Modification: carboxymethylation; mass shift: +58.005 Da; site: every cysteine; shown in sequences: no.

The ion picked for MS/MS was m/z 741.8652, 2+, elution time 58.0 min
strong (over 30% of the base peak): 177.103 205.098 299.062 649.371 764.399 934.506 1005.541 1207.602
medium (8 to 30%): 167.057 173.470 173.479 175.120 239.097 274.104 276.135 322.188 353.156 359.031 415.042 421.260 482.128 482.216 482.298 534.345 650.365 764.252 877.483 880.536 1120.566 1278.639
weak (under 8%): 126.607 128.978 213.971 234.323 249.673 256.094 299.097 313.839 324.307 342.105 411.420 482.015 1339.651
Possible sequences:
  GFASDAGIN(+0.98)DLVFR (0.99)
Calculated mass: 1481.7151 Da | Error: +0.5 ppm | Share of listed intensity explained: 66% | Protein: Uncharacterized protein (MEDL_48358, A0A8S3TQ41) | Location: 1274-1287 | Taxon: Mytilus edulis | Neutral mass: 1481.716 Da
Peak annotations: 175.12 -> y1 | 177.10 -> a2 | 205.10 -> b2 | 256.09 -> int. ASD-H2O | 274.10 -> int. ASD | 276.14 -> b3 | 322.19 -> y2 | 421.26 -> y3 | 534.35 -> y4 | 649.37 -> y5 | 764.40 -> y6 | 877.48 -> y7 | 934.51 -> y8 | 1005.54 -> y9 | 1120.57 -> y10 | 1207.60 -> y11 | 1278.64 -> y12

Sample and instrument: Species: Mytilus edulis. Enzyme: trypsin. Source instrument: Orbitrap Fusion.